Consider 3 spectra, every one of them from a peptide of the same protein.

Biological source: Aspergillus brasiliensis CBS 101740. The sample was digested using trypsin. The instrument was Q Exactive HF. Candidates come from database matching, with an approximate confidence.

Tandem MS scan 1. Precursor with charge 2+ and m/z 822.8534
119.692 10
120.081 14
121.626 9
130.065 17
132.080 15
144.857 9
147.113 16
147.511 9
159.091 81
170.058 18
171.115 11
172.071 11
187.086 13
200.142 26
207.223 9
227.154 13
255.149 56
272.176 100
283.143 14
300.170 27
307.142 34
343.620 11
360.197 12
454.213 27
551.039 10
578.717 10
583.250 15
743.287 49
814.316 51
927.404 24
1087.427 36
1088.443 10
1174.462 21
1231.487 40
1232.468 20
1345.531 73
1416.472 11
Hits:
- WLNGSC(+57.02)LAC(+57.02)EFC(+57.02)K - 99%
Interpreted peaks: 272.176 is a2, 159.091 is Imm-W, 1345.531 is y11, 814.316 is y6, 743.287 is y5, 1231.487 is y10, 1087.427 is y8, 307.142 is y2, 300.170 is b2, 454.213 is y3, 927.404 is y7, 1174.462 is y9, 147.113 is y1, 583.250 is y4, 120.081 is Imm-F, 172.071 is int NG

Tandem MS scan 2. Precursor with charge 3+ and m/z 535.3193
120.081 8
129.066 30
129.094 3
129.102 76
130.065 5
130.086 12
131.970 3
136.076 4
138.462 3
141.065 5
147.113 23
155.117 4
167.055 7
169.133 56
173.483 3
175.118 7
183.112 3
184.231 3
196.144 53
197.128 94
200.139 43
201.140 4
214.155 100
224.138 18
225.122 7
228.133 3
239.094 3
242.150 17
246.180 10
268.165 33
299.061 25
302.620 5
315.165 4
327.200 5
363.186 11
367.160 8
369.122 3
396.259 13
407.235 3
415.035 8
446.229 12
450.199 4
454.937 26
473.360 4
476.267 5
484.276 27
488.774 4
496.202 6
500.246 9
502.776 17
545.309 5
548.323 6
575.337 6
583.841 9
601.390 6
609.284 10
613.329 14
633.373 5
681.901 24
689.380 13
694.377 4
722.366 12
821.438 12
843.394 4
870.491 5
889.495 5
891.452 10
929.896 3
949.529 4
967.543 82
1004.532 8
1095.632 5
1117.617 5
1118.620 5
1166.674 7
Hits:
- QIPVAKPGPDEILVK - 99%
Interpreted peaks: 214.155 is a2, 967.543 is y9, 129.102 is y1-H2O, 268.165 is int PVA, 484.276 is y9²⁺, 454.937 is y13³⁺, 681.901 is y13²⁺, 147.113 is y1, 224.138 is b2-H2O, 242.150 is b2, 396.259 is int PVAK, 130.086 is y1-NH3, 609.284 is int PGPDEI, 246.180 is y2, 583.841 is y11²⁺, 367.160 is int PGPD, 225.122 is b2-NH3, 1166.674 is y11, 601.390 is y5, 548.323 is y10²⁺, 496.202 is int PGPDE, 1095.632 is y10, 633.373 is y12²⁺, 870.491 is y8, 949.529 is y9-H2O, 407.235 is y7²⁺

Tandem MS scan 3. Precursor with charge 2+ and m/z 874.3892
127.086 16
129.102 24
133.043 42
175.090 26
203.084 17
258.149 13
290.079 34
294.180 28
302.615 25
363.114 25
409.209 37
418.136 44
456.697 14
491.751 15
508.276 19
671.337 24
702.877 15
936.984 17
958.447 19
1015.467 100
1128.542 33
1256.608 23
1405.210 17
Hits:
- AMC(+57.02)EQLGSEAYVDFK - 99%
Interpreted peaks: 1015.467 is y9, 418.136 is int C(+57.02)EQ, 133.043 is Imm-C(cam), 409.209 is y3, 290.079 is int C(+57.02)E, 1128.542 is y10, 294.180 is y2, 175.090 is a2, 363.114 is b3, 671.337 is y5, 129.102 is y1-H2O, 1256.608 is y11, 508.276 is y4, 958.447 is y8, 203.084 is b2

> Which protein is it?
alcohol dehydrogenase (ASPBRDRAFT_58052, A0A1L9UAX2).

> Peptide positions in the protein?
QIPVAKPGPDEILVK (23-37), WLNGSCLACEFCK (93-105), AMCEQLGSEAYVDFK (209-223).

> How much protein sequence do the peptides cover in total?
12%, that is 43 of 350 residues.